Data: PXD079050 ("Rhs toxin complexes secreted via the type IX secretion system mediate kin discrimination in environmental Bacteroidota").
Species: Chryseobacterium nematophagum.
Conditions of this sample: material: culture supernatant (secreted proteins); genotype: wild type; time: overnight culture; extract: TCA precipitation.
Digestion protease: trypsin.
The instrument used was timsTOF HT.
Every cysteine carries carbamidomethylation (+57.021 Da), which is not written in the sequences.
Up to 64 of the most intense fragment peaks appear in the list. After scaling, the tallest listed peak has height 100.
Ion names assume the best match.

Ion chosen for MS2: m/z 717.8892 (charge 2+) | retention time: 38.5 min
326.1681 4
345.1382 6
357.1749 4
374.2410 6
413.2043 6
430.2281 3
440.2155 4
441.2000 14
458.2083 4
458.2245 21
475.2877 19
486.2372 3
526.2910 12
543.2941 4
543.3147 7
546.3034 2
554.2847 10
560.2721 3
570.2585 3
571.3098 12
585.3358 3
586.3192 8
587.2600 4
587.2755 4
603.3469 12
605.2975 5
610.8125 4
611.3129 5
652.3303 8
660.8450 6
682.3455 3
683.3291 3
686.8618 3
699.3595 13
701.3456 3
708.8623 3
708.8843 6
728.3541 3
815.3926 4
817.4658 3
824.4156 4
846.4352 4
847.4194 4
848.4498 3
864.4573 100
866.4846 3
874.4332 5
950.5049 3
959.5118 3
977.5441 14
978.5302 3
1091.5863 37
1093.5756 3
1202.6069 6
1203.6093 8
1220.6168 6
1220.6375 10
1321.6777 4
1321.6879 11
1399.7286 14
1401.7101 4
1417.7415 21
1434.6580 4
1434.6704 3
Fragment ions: 864.4573 y8+; 1091.5863 y10+; 458.2245 b4+; 475.2877 y5+; 977.5441 y9+; 441.2000 b4-NH3+; 603.3469 y6+; 571.3098 b5+; 554.2847 b5-NH3+; 586.3192 y6-NH3+; 652.3303 y12-H2O++; 1203.6093 y11-NH3+; 543.3147 a5+; 345.1382 TEN internal; 374.2410 y4+; 708.8843 precursor-H2O++; 611.3129 y11++ M+1; 326.1681 b3-H2O+; 610.8125 y11++; 815.3926 b7-NH3+; 357.1749 ENL internal; 440.2155 b4-H2O+; 1321.6777 y12+; 430.2281 a4+; 585.3358 y6-H2O+; 701.3456 b6-NH3+
Proposed sequence: LTENLFNQTGGIK - 99%
Mods: none; Theoretical neutral mass: 1433.7514 Da; Matched intensity: 62%; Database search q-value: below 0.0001; Taxon: Chryseobacterium nematophagum; Observed mass: 1433.764 Da; Stretches of unproven order: F6-N7, G10-K13